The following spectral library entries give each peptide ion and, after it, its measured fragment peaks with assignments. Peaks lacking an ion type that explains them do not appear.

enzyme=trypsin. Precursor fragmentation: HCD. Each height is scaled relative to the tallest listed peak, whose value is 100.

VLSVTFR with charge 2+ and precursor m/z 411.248
60.045 5 S immonium
72.082 91 V immonium
74.061 3 T immonium
86.097 100 L/I immonium
112.087 2 R-NH3 immonium
120.081 18 F immonium
158.093 4 y1-NH3
159.113 5 internal SV-CO
173.129 2 internal LS-CO
175.119 18 y1
185.165 55 a2
187.108 3 internal SV
201.124 3 internal LS
213.160 14 b2
221.129 4 internal TF-CO
249.124 3 internal TF
270.144 1 internal SVT-H2O
282.182 2 b3-H2O
288.155 2 internal SVT
305.161 5 y2-NH3
322.188 2 y2
406.209 5 y3-NH3
423.235 9 y3
522.305 6 y4
609.336 63 y5
704.410 2 y6-H2O
722.420 10 y6
Assignment confidence: almost certain, 99%

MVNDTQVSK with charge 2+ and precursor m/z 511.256
72.082 52 V immonium
74.061 6 T immonium
84.045 17 Q-NH3 immonium
84.081 36 K-NH3 immonium
87.056 71 N immonium
88.040 46 D immonium
101.071 7 Q immonium
104.053 52 M immonium
129.102 52 y1-H2O
130.086 32 y1-NH3
147.113 52 y1
203.121 100 a2
231.117 18 b2
234.146 12 y2
313.115 7 internal NDT-H2O
331.125 6 internal NDT
333.213 7 y3
459.184 8 internal NDTQ
562.318 11 y5
677.350 6 y6
791.389 41 y7
890.462 6 y8
Assignment confidence: almost certain, 99%